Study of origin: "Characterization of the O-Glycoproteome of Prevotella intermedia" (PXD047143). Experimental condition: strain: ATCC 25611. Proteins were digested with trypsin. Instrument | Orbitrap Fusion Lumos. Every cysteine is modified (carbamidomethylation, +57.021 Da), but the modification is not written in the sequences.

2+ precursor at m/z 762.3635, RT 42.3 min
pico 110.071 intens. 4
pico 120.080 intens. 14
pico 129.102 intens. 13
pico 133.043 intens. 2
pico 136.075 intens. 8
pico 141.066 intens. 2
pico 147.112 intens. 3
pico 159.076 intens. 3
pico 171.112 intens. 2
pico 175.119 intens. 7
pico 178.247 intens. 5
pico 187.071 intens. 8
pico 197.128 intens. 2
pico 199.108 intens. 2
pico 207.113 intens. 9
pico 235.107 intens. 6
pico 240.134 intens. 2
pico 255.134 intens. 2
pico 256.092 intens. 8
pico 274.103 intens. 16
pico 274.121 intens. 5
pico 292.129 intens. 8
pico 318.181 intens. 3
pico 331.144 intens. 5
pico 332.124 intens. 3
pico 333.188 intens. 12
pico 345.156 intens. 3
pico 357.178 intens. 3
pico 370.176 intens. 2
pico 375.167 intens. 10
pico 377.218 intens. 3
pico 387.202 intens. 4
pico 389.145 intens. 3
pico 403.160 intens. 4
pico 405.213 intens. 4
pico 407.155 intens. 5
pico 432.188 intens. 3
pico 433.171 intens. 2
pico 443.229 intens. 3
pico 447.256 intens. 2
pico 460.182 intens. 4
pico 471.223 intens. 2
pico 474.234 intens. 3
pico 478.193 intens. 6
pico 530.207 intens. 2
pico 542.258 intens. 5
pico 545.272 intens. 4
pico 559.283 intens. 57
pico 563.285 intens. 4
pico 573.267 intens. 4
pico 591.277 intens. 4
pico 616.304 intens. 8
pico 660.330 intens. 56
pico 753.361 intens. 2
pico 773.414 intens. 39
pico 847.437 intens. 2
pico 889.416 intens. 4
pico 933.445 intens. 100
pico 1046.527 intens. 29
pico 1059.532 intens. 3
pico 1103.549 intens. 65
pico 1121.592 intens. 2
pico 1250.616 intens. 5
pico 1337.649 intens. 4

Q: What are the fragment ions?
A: y1 at 175.119, y3 at 333.188, y5 at 559.283, y6 at 660.330, y7 at 773.414, y8 at 933.445, y9 at 1046.527, y10 at 1103.549, y11 at 1250.616, y12 at 1337.649, b2 at 187.071, b3 at 274.103, b5 at 478.193, b6 at 591.277, y5-NH3 at 542.258, b3-H2O at 256.092, b4-H2O at 403.160, b5-H2O at 460.182, b6-H2O at 573.267, a2 at 159.076, a6 at 563.285, prec-H2O²⁺ at 753.361, internal GL at 171.112, internal TP at 199.108, internal SF-CO at 207.113, internal SF at 235.107, internal LC at 274.121, internal SFG at 292.129, internal FGL at 318.181, internal GLC at 331.144, internal CIT at 375.167, internal LCI at 387.202, internal SFGL at 405.213, internal DSFG at 407.155, Imm-F at 120.080, Imm-C(cam) at 133.043

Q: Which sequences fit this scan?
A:
- ADSFGLCITPEGTR (confidence 0.99)